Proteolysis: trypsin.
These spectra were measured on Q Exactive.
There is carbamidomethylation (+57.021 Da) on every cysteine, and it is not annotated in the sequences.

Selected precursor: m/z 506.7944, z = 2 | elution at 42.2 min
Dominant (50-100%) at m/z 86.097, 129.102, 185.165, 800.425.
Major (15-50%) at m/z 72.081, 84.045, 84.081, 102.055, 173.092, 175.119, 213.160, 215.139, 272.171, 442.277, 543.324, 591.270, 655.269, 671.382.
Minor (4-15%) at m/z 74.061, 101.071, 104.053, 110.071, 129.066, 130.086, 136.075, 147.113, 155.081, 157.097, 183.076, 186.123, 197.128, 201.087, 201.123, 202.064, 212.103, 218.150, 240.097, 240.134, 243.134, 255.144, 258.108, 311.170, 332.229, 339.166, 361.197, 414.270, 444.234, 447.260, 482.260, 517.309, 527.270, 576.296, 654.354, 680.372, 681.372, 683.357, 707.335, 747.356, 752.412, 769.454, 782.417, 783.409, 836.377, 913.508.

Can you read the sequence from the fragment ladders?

The precursor sits at m/z 506.7944 with charge 2+, so the neutral mass is 1011.574 Da.

From a start of water plus a proton (19.018), the y ions read from the C-terminal end:
y1 175.119: +156.101 = R
y2 272.171: +97.052 = P
y4 442.277: +170.106 = a gap that could be A + V, or G + L/I
y5 543.324: +101.047 = T
y6 671.382: +128.058 = Q
y7 800.425: +129.043 = E
y8 913.508: +113.083 = L/I
The last y ion falls 99.07 short of MH+, which corresponds to V

Result: VLEQT{170.106}PR, incomplete where a mass is shown. L stands for leucine or isoleucine, which have the same mass.

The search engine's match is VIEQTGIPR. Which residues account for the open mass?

Gap 170.106 -> GI (170.106)
The whole peptide comes to 1011.571 Da, against 1011.574 measured.

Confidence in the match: near certain
Fragment annotation: Imm-L/I (86.097) | y7 (800.425) | a2 (185.165) | Imm-V (72.081) | y2 (272.171) | y5 (543.324) | y6 (671.382) | y1 (175.119) | Imm-E (102.055) | b2 (213.160) | Imm-E-H2O (84.045) | IE-CO internal (215.139) | y4 (442.277) | y2-NH3 (255.144) | IE internal (243.134) | y7-H2O (782.417) | Imm-T (74.061) | EQ-H2O internal (240.097) | Imm-Q (101.071) | y6-NH3 (654.354) | EQ internal (258.108) | y8 (913.508)